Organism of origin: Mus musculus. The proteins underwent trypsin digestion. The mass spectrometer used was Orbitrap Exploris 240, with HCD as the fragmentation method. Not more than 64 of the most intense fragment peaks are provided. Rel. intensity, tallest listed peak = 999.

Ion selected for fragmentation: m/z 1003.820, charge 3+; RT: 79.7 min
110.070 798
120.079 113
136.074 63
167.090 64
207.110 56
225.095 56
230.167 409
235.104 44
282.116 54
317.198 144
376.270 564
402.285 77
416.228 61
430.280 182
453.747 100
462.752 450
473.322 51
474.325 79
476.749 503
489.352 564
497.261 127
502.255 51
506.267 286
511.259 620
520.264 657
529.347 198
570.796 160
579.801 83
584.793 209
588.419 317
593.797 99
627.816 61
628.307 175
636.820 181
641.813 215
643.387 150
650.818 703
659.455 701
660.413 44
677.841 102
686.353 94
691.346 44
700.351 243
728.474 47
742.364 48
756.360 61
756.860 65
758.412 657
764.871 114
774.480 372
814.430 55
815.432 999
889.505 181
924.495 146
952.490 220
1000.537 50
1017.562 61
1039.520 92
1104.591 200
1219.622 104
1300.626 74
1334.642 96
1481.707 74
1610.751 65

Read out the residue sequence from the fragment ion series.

The precursor ion at m/z 1003.820 carries charge 3+, so its neutral mass is 3008.438 Da.

y ladder, read from the C-terminal end, beginning with water plus a proton (19.018):
y1 376.270: +357.252 = K(+229.16)
y2 489.352: +113.082 = L/I
y3 588.419: +99.067 = V
y4 659.455: +71.036 = A
y5 774.480: +115.025 = possibly D
y6 889.505: +115.025 = D
y7 1017.562: +128.057 = Q
y8 1104.591: +87.029 = S
y9 1219.622: +115.031 = D
y10 1334.642: +115.020 = D
y11 1481.707: +147.065 = F
y12 1610.751: +129.044 = E
What is left from the last y ion to MH+: 1398.69 = a gap of unknown composition

Reading from the N-terminal end, the b series starts at a proton (1.007):
b1 317.198: +316.191 = S with the terminal +229.16
b2 430.280: +113.082 = L/I
b3 529.347: +99.067 = V
b4 643.387: +114.040 = N
b5 758.412: +115.025 = possibly D
b6 815.432: +57.020 = G
b7 952.490: +137.058 = H
b8 1039.520: +87.030 = S
b10 1300.626: +261.106 = possibly F + N (order not shown)

The complement of y 1610.751 lies 99.08 from b 1300.626: V

So far the sequence reads (+229.16)-SLVN<115.025>GHS<261.106>VEFDDSQD<115.025>AVLK(+229.16), with masses in place of the unread parts. L stands for leucine or isoleucine, which have the same mass.

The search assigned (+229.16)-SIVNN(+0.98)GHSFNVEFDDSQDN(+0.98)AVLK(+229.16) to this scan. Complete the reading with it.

115.025 Da is N(+0.98), whose residues add up to 115.027.
261.106 Da is FN, whose residues add up to 261.111.
115.025 Da is N(+0.98), whose residues add up to 115.027.
Peptide mass: 3008.477 Da (calculated).

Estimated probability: 0.99
Labelled peaks: 815.432 b6; 110.070 immonium H; 650.818 b10^2; 659.455 y4; 520.264 b8^2; 758.412 b5; 511.259 b8-H2O^2; 376.270 y1; 489.352 y2; 476.749 b7^2; 230.167 whole tag; 774.480 y5; 588.419 y3; 700.351 b11^2; 952.490 b7; 641.813 b10-H2O^2; 584.793 b9-H2O^2; 1104.591 y8; 529.347 b3; 430.280 b2; 889.505 y6; 643.387 b4; 924.495 a7; 317.198 b1; 764.871 b12^2; 120.079 immonium F; 1219.622 y9; 593.797 b9^2; 1334.642 y10; 1039.520 b8; 402.285 a2; 1300.626 b10; 1481.707 y11; 1610.751 y12; 756.860 b12-NH3^2 M+1; 756.360 b12-NH3^2; 1017.562 y7; 225.095 HS internal; 207.110 SF-CO internal; 282.116 GHS internal; 1000.537 y7-NH3; 235.104 SF internal; 691.346 b11-H2O^2